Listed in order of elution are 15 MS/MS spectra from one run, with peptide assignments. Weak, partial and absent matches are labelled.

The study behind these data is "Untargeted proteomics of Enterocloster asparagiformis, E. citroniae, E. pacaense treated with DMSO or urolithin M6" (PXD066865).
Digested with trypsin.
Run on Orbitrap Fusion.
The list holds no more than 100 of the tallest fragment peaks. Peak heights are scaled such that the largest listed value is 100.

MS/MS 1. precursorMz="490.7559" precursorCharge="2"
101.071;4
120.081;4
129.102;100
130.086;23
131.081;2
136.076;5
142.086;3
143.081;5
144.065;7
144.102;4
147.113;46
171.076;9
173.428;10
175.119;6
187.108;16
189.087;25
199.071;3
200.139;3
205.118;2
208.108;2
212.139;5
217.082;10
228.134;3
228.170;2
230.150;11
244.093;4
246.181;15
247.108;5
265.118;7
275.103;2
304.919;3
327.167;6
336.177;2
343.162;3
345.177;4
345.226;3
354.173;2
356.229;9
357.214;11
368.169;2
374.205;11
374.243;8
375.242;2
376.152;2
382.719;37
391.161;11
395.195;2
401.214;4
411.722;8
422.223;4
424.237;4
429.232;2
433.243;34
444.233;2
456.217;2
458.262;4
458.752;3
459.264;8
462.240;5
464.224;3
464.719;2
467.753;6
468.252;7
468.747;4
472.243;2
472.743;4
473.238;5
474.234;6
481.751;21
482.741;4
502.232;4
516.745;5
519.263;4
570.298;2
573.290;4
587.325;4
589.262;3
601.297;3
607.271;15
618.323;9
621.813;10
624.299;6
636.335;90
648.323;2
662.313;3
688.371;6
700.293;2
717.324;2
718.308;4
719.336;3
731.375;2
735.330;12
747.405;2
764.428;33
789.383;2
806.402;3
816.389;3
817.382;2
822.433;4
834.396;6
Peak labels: no ion series assigned
Peptide: unknown

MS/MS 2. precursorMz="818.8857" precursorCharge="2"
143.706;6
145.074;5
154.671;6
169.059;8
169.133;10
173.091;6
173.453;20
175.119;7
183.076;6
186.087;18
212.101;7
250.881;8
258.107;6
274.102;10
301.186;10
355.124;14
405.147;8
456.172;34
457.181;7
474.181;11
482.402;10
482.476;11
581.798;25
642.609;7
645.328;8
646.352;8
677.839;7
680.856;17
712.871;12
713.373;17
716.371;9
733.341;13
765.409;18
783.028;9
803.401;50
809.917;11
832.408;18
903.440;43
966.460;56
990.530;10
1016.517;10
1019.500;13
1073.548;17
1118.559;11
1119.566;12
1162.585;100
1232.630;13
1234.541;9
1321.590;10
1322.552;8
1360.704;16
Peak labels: 175.119: y1+ +R, 645.328: y5+, 716.371: y6+ +A, 803.401: y7+ +S, 966.460: y8+ +Y, 1162.585: y10+ +PV, 581.798: y10++, 258.107: b3+ +EAG, 474.181: b5+ +DT, 183.076: b2-H2O+, 355.124: b4-H2O+, 456.172: b5-H2O+, 173.091: a2+, 274.102: internal GDT
Peptide: EAGDTPVYSAEQVNR selected as M+1 (almost certain, 99%)

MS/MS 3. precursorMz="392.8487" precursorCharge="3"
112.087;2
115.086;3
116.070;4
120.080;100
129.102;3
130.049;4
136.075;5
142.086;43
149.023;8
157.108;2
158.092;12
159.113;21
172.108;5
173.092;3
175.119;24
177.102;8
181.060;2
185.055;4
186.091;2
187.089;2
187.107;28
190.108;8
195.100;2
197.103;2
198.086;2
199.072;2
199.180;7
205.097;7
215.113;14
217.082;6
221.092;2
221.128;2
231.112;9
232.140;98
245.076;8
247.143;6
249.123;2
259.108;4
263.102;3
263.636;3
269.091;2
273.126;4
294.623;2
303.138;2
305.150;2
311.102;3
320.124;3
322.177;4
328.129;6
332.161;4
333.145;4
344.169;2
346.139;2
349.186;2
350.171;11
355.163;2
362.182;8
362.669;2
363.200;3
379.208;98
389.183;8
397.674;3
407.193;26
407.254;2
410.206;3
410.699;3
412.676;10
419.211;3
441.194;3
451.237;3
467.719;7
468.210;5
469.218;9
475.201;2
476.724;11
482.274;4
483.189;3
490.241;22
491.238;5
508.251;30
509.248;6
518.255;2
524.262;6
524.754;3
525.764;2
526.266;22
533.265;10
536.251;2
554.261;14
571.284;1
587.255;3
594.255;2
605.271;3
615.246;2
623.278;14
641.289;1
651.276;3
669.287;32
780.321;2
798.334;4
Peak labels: 175.119: y1+ +R, 232.140: y2+ +G, 379.208: y3+ +F, 190.108: y3++, 508.251: y4+ +E, 623.278: y5+ +D, 350.171: b2+ +K[+58.0055]Y, 407.193: b3+ +G, 554.261: b4+ +F, 669.287: b5+ +D, 798.334: b6+ +E, 157.108: y1-H2O+, 158.092: y1-NH3+, 215.113: y2-NH3+, 362.182: y3-NH3+, 490.241: y4-H2O+, 605.271: y5-H2O+, 303.138: y5-H2O++, 332.161: b2-H2O+, 333.145: b2-NH3+, 389.183: b3-H2O+, 536.251: b4-H2O+, 651.276: b5-H2O+, 780.321: b6-H2O+, 159.113: a1+, 322.177: a2+, 526.266: a4+, 641.289: a5+, 177.102: internal GF-CO, 205.097: internal GF, 217.082: internal DE-CO, 221.092: internal YG, 245.076: internal DE, 263.102: internal FD, 320.124: internal GFD, 483.189: internal YGFD, 112.087: immonium R-NH3, 120.080: immonium F, 136.075: immonium Y
Peptide: K[+58.0055]YGFDEFGR (more likely than not, 75%)

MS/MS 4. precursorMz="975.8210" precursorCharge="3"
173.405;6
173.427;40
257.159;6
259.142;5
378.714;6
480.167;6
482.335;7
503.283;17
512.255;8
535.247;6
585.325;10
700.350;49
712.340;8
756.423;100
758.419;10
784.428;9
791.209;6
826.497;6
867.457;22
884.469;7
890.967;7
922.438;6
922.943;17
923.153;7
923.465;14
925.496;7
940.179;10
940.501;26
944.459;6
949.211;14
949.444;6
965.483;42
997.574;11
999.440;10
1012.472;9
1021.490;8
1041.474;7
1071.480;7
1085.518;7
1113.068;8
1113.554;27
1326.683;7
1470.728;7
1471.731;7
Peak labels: 503.283: y4+, 756.423: y7+ +PGV, 378.714: y7++, 884.469: y8+ +Q, 997.574: y9+ +L, 1470.728: y13+, 1113.068: y20++, 585.325: b5+, 700.350: b6+ +D, 965.483: b9+ +PPA, 1326.683: b12+ +PTY, 257.159: y2-H2O+, 867.457: y8-NH3+, 922.943: y16-H2O++, 923.465: y16-NH3++, 1012.472: b18-NH3++, 1471.731: y13+ isotope
Peptide: KVEDLDPPAPTYQEDQTLQPGVEVQK selected as M+1 (about even, 60%) / KVEDLDPPAPTYQEDQ[+0.9840]TLQPGVEVQK (less likely, 15%) / KVEDLDPPAPTYQ[+0.9840]EDQTLQPGVEVQK (less likely, 10%)
Deamidation and a 13C precursor both add about 1 Da.

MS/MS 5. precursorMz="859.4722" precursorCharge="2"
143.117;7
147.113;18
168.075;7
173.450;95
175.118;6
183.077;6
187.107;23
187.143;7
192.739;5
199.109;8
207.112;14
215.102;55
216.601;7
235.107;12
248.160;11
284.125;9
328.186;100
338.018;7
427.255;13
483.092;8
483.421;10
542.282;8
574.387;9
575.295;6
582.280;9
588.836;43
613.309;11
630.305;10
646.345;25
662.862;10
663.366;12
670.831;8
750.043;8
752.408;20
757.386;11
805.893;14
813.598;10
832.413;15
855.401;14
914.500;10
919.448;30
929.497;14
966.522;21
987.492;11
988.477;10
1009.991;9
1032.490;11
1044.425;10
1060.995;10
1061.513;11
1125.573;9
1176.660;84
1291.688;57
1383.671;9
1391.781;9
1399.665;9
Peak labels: 147.113: y1+ +K, 248.160: y2+ +T, 574.387: y5+ +KVV, 966.522: y8+ +YNN[+0.9840], 1176.660: y10+ +PI, 588.836: y10++, 1291.688: y11+ +D, 646.345: y11++, 215.102: b2+ +DV, 328.186: b3+ +L, 427.255: b4+ +V, 542.282: b5+ +D, 187.107: a2+
Peptide: DVLVDPIYNN[+0.9840]KVVTK (more likely than not, 70%) / DVLVDPIYN[+0.9840]NKVVTK (less likely, 25%)
The doubt is over which residue is modified.

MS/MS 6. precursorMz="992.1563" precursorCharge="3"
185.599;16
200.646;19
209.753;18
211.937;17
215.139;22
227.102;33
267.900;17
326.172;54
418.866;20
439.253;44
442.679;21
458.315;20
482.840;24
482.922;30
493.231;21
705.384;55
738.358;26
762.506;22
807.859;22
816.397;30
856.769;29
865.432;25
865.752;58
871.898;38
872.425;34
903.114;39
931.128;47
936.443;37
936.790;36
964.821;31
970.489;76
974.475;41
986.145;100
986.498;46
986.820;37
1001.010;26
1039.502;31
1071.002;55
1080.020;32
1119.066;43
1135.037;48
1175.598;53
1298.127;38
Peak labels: 705.384: y6+, 738.358: b6+, 974.475: b8+ +HV, 807.859: b14++, 871.898: b15++ +Q, 1071.002: b19++, 1135.037: b20++ +K, 970.489: parent-CH4SO+++, 986.145: parent-NH3+++, 326.172: internal PEV, 439.253: internal PEVL
Peptide: SM[+15.9949]FDKLHVYAGPDHQQAAQKPEVLTF selected as M+1 (about even, 50%)

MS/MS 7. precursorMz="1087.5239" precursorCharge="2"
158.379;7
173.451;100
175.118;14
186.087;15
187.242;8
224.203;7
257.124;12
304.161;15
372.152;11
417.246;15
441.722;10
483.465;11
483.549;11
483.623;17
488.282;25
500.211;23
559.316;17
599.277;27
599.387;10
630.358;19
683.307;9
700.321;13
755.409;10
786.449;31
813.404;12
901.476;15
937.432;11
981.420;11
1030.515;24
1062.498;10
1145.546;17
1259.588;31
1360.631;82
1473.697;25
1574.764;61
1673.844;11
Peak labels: 175.118: y1+ +R, 304.161: y2+ +E, 417.246: y3+ +I, 488.282: y4+ +A, 559.316: y5+ +A, 630.358: y6+ +A, 786.449: y8+ +GV, 901.476: y9+ +D, 1030.515: y10+ +E, 1145.546: y11+ +D, 1259.588: y12+ +N, 1360.631: y13+ +T, 1473.697: y14+ +L, 1574.764: y15+ +T, 1673.844: y16+ +V, 186.087: b2+ +NA, 257.124: b3+ +A, 372.152: b4+ +D, 500.211: b5+ +Q, 599.277: b6+ +V, 700.321: b7+ +T, 813.404: b8+ +L, 683.307: b7-NH3+
Peptide: NAADQVTLTNDEDGVAAAIER selected as M+1 (almost certain, 99%)

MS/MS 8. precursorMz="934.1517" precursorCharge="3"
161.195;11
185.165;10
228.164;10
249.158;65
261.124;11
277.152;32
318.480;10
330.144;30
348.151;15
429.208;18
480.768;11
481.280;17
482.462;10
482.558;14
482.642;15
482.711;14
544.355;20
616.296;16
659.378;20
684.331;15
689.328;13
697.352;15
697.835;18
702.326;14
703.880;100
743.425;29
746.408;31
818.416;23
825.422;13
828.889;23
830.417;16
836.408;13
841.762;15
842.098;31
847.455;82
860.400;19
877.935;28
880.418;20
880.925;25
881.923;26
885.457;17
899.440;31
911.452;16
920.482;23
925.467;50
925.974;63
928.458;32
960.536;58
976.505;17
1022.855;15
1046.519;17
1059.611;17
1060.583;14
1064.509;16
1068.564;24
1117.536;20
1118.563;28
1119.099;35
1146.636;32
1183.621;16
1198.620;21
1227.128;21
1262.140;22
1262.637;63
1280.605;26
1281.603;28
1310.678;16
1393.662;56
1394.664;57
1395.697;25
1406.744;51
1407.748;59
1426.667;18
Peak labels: 544.355: y4+, 659.378: y5+ +D, 746.408: y6+ +S, 847.455: y7+ +T, 960.536: y8+ +L, 480.768: y8++, 1059.611: y9+ +V, 1146.636: y10+ +S, 1406.744: y12+ +PY, 703.880: y12++, 1262.140: y23++, 841.762: y23+++, 277.152: b2+ +YI, 1064.509: b10+, 1280.605: b12+ +SE, 1393.662: b13+ +L, 830.417: y7-NH3+, 1046.519: b10-H2O+, 911.452: b17-H2O++, 249.158: a2+, 330.144: internal PYS-H2O, 348.151: internal PYS, 842.098: y23+++ isotope, 1262.637: y23++ isotope, 1281.603: b12+ isotope, 1394.664: b13+ isotope, 1407.748: y12+ isotope
Peptide: YIASETGKDVSELPYSVLTSDQLRK selected as M+1 (highly likely, 90%)

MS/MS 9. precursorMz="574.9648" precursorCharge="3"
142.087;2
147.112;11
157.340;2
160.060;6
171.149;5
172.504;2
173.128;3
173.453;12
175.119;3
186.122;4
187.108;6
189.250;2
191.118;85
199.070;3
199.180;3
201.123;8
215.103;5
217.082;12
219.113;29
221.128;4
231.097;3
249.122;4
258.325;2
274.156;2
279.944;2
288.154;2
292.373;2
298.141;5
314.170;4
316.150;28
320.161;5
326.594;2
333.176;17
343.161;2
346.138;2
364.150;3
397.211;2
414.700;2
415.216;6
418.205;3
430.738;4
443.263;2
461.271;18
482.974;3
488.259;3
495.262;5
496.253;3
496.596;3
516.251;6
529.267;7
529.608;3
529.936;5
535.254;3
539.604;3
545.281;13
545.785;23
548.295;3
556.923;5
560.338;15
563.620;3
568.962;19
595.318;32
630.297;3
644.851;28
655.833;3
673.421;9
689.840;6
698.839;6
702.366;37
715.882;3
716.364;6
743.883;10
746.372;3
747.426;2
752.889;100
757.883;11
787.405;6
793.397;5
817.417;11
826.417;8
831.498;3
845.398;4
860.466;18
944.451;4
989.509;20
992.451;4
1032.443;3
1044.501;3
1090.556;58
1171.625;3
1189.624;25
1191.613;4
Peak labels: no ion series assigned
Peptide: not identified

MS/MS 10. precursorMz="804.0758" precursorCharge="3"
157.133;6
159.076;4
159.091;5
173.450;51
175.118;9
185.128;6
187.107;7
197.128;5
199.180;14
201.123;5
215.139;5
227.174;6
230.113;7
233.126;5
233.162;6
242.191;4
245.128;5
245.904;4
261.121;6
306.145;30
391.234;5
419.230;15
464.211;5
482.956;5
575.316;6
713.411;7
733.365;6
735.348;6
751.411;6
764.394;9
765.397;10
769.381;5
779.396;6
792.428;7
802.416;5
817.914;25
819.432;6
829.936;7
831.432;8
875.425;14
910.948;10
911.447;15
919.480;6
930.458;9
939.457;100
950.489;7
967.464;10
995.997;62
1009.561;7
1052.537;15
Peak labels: 175.118: y1+ +R, 817.914: y13++, 875.425: y14++ +D, 910.948: y15++ +A, 939.457: y16++ +G, 995.997: y17++ +L, 1052.537: y18++ +I, 159.076: b2+ +TG, 306.145: b3+ +F, 419.230: b4+ +I, 802.416: y6-NH3+, 930.458: y16-H2O++, 391.234: a4+, 197.128: internal TL-H2O, 199.180: internal IL-CO, 215.139: internal TL, 227.174: internal IL, 233.126: internal PY-CO, 261.121: internal PY, 911.447: y15++ isotope
Peptide: TGFILGADC[+58.0055]TLPTEIPYDRIR selected as M+1 (highly likely, 90%)

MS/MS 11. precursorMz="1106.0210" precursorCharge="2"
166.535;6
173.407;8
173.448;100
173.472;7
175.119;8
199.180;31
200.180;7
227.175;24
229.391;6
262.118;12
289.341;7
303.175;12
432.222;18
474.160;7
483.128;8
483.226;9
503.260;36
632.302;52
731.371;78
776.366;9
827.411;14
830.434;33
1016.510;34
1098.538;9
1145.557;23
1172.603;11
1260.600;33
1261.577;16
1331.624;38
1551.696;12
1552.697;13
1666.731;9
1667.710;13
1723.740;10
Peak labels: 175.119: y1+ +R, 303.175: y2+ +Q, 432.222: y3+ +E, 503.260: y4+ +A, 632.302: y5+ +E, 731.371: y6+ +V, 830.434: y7+ +V, 1016.510: y8+ +W, 1145.557: y9+ +E, 1260.600: y10+ +D, 1331.624: y11+ +A, 1551.696: y13+ +GY, 776.366: y13++, 1666.731: y14+ +N[+0.9840], 1723.740: y15+ +G, 227.175: b2+ +II, 199.180: a2+, 262.118: internal FN, 1552.697: y13+ isotope
Peptide: IIFNGN[+0.9840]GYADEWVVEAEQR (highly likely, 85%)

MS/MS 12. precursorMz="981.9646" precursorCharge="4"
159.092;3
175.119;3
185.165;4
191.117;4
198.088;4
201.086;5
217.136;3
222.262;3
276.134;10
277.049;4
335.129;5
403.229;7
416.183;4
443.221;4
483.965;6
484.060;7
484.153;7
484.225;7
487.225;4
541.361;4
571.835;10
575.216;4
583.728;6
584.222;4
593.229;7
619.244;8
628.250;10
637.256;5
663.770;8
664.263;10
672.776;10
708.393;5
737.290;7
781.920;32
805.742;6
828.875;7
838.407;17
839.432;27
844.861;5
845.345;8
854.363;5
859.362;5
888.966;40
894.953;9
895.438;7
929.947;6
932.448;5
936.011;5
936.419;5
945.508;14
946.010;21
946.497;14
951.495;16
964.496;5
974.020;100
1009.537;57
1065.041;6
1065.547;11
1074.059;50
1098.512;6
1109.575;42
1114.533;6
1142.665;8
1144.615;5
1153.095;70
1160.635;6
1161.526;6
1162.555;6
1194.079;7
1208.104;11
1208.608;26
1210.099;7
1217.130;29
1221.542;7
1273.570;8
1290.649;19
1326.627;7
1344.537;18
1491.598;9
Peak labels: 175.119: y1+ +R, 1142.665: y10+, 571.835: y10++, 781.920: y14++, 839.432: y15++ +D, 888.966: y16++ +V, 945.508: y17++ +L, 974.020: y18++ +G, 1009.537: y19++ +A, 1074.059: y20++ +E, 1109.575: y21++ +A, 1153.095: y22++ +S, 1217.130: y23++ +Q, 1290.649: y24++ +F, 637.256: b12++, 1344.537: b13+ +A, 672.776: b13++, 1491.598: b14+ +F, 1065.547: y20-NH3++, 1208.608: y23-NH3++, 628.250: b12-H2O++, 663.770: b13-H2O++, 664.263: b13-NH3++, 845.345: b16-NH3++, 201.086: internal AE, 276.134: internal FQ, 277.049: internal C[+58.0055]D, 946.010: y17++ isotope
Peptide: GNYTSKC[+58.0055]DTSSAAFQSAEAGLVDFTGDEASILGQIRR selected as M+1 (highly likely, 90%)

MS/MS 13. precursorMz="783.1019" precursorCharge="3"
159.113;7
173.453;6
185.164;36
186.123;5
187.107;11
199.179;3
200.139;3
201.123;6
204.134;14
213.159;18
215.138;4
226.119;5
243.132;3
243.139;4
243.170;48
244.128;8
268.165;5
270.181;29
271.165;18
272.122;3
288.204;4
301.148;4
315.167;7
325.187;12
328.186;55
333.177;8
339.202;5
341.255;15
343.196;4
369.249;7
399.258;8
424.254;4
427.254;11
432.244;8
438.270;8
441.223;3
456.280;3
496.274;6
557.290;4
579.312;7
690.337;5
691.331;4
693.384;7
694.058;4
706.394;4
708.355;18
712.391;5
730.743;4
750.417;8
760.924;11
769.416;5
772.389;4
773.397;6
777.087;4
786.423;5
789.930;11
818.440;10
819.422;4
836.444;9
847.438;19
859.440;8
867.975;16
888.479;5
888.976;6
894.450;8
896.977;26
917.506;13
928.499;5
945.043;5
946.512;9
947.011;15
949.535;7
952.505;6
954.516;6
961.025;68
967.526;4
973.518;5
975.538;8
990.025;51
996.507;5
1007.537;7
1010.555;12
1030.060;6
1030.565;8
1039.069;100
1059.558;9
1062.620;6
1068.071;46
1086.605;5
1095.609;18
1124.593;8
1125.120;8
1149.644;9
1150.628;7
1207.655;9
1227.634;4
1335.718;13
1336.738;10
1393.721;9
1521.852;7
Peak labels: 204.134: y2+ +GK, 333.177: y3+ +E, 432.244: y4+ +V, 579.312: y5+ +F, 708.355: y6+ +E, 836.444: y7+ +K, 949.535: y8+ +I, 1062.620: y9+ +I, 1149.644: y10+ +S, 1335.718: y11+ +W, 789.930: y13++ +GK[+58.0055], 847.438: y14++ +D, 896.977: y15++ +V, 946.512: y16++ +V, 990.025: y17++ +S, 1068.071: y19++ +GV, 213.159: b2+ +VL, 270.181: b3+ +G, 369.249: b4+ +V, 456.280: b5+ +S, 186.123: y2-H2O+, 187.107: y2-NH3+, 315.167: y3-H2O+, 690.337: y6-H2O+, 691.331: y6-NH3+, 818.440: y7-H2O+, 819.422: y7-NH3+, 1030.565: y18-H2O++, 1059.558: y19-NH3++, 438.270: b5-H2O+, 185.164: a2+, 341.255: a4+, 777.087: parent-H2O+++, 226.119: internal GVS-H2O, 244.128: internal GVS, 272.122: internal VDG, 343.196: internal GVSV, 947.011: y16++ isotope
Peptide: VLGVSVVDGK[+58.0055]WSIIKEFVEGK (more likely than not, 65%)

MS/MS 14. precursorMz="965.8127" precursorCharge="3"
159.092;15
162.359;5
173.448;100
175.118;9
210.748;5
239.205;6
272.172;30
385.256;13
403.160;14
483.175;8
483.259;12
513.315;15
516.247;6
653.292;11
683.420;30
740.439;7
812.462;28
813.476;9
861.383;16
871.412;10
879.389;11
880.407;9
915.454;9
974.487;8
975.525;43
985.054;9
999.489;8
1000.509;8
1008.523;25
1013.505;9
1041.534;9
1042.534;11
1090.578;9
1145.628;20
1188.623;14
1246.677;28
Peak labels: 175.118: y1+ +R, 272.172: y2+ +P, 385.256: y3+ +L, 513.315: y4+ +Q, 683.420: y6+ +GI, 812.462: y7+ +E, 975.525: y8+ +Y, 1145.628: y10+ +GI, 1246.677: y11+ +T, 1008.523: y19++, 403.160: b3+ +TDW, 516.247: b4+ +I, 879.389: b7+ +DTF, 861.383: b7-H2O+, 159.092: immonium W
Peptide: TDWIDTFPGTGQETVTGIYEGIQLPR selected as M+1 (highly likely, 90%)

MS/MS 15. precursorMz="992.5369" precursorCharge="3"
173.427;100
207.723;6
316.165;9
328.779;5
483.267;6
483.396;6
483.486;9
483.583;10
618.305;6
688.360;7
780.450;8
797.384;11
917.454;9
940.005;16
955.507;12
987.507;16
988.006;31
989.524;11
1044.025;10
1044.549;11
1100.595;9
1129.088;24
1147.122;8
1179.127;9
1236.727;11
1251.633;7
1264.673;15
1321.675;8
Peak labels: 797.384: y16++, 987.507: y20++, 1044.025: y21++ +L, 1100.595: y22++ +L, 1129.088: y23++ +G, 1264.673: y26++ +TAV, 955.507: y20-CH4SO++, 316.165: b3-H2O+, 988.006: y20++ isotope
Peptide: FSVLTAVGLLPIAVSGADIDKLM[+15.9949]EGAASGR selected as M+1 (about even, 60%)